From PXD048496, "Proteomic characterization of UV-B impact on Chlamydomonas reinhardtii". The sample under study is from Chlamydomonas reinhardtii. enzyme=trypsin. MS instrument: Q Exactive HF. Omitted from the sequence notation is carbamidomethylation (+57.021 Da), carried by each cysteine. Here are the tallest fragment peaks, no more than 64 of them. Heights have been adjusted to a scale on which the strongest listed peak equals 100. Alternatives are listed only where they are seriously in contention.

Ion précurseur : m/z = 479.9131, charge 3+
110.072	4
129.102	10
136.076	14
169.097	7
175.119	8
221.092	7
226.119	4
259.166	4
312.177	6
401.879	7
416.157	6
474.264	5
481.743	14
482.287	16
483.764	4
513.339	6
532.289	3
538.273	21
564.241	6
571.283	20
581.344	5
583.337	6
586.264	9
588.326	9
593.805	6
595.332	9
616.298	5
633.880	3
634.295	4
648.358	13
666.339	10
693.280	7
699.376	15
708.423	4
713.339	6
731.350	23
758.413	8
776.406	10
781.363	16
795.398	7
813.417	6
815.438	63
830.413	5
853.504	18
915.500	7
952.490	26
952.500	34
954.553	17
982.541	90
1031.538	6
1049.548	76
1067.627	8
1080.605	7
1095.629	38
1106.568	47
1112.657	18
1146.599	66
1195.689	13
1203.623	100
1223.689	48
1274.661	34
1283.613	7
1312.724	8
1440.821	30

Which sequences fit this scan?
YGAPPHGGAGVGLER
Chance of being right: 0.99

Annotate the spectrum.
Imm-H = 110.072; Imm-Y = 136.076; y1 = 175.119; b2 = 221.092; int GAP = 226.119; y4 = 474.264; y8 = 758.413; y9 = 815.438; y10 = 952.500; y11-H2O = 1031.538; y11 = 1049.548; y12 = 1146.599; y14 = 1274.661

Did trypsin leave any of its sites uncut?
None were missed.

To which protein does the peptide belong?
aspartate--tRNA ligase (CHLRE_06g279150v5, A8J1X8), residues 505 to 519.